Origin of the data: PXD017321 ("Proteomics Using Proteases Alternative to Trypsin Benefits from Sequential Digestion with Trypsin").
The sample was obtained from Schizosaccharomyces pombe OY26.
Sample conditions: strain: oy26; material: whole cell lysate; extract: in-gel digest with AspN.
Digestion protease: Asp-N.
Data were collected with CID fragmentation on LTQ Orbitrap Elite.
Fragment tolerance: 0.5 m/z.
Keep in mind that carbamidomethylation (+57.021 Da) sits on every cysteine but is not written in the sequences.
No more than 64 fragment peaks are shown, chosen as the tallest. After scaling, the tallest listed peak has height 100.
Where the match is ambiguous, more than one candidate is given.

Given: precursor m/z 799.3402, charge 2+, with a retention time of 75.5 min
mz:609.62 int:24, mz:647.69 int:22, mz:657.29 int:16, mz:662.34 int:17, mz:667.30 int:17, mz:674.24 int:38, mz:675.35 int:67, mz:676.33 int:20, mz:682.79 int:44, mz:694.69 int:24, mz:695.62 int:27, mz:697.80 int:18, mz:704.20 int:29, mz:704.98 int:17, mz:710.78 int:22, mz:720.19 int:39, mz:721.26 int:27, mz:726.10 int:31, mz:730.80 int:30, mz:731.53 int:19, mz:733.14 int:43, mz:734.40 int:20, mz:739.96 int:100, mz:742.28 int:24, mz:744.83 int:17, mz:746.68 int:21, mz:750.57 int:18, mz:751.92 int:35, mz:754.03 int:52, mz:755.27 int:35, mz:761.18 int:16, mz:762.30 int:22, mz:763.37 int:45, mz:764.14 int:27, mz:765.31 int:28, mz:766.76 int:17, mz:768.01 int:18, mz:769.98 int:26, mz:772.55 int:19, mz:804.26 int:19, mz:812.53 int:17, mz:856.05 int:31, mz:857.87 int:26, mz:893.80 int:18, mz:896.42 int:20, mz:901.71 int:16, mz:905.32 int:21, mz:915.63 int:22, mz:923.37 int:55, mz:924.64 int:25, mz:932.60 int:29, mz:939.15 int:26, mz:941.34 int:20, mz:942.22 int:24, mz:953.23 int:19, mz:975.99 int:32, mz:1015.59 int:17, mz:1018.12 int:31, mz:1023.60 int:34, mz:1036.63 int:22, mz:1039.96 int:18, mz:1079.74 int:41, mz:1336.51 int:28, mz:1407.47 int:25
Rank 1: DDMSLIKEDCEAAT [almost certain, 99%]
Chemical formula: C63H104N16O28S2; Theoretical neutral mass: 1596.6647 Da; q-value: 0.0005; From protein: 26S proteasome regulatory subunit rpn1 (rpn1, P87048); Organism: Schizosaccharomyces pombe; Precursor neutral mass: 1596.666 Da; Residues the ladder does not order: D1-L5, K7-E8, D9-E11
Peak annotations:
657.29 → b6-H2O
675.35 → b6
676.33 → b6 13C
739.96 → b13++
923.37 → y8
932.60 → b8
1036.63 → y9
1336.51 → b11
1407.47 → b12